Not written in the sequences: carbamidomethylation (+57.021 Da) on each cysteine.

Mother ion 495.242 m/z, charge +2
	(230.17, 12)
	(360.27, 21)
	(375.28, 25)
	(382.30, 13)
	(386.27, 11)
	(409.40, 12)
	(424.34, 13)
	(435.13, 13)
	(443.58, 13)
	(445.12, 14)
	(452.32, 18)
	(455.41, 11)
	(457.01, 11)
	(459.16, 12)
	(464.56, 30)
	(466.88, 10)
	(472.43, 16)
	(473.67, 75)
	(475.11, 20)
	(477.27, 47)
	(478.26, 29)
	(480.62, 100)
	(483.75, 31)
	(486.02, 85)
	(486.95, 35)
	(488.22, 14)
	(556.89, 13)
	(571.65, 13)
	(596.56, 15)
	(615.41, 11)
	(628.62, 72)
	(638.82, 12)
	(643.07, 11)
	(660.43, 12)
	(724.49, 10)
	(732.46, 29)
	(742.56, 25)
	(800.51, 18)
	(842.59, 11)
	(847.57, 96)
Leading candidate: [Carbamyl]-VDDELDLK (prob. 70%) / something else (prob. 30%)
Precursor neutral mass: 988.469 Da
Labelled peaks: a2 230.17, y3 375.28, y7^2 424.34, prec-H2O^2 486.02, y4 488.22, b5 615.41, y6 732.46, y7 847.57

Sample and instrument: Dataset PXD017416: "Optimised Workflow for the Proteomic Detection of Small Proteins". Sample organism: Bacillus subtilis subsp. subtilis str. 168. Recorded for this sample: strain: 168 trp+; material: cells; extract: Lys-C digest; method: LTQ Orbitrap Elite, CID. Which fragmentation method? CID. Fragment tolerance: 0.5 m/z.